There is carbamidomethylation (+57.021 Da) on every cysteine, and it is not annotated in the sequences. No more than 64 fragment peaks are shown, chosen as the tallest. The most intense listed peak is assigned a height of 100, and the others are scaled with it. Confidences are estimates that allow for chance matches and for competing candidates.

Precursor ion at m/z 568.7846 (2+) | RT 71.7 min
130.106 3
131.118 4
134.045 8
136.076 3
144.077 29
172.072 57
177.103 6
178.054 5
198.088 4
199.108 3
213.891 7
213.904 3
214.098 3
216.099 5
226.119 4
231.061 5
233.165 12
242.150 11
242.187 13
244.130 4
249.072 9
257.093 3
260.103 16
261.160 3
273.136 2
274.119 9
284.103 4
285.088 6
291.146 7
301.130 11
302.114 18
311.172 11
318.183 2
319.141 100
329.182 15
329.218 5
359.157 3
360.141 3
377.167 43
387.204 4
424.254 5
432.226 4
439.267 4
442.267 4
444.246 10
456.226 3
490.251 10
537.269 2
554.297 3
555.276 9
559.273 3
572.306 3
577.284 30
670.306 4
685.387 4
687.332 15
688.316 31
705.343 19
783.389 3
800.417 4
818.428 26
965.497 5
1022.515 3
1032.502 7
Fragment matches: 319.141 y2, 432.226 y3, 261.160 b2, 705.343 b6, 818.428 b7, 301.130 y2-18, 302.114 y2-17, 687.332 b6-18, 800.417 b7-18, 233.165 a2
Possible peptides:
1) FLEDSLLNW - very likely
Modified residues: none
Formula: C54H77N11O16
Calculated monoisotopic mass: 1135.5550 Da
Explained intensity: 32%
Bond coverage: 3 of 8
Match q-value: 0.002
Order not fixed by the main ion series: F1-L2, E3-L6, N8-W9

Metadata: The sample comes from Homo sapiens. Sample conditions: material: cells; treatment: in situ cross-linking with DSS; extract: anti-CCT antibody immunoprecipitation. Protein digestion was performed with trypsin. MS/MS on Q Exactive HF, fragmentation by HCD.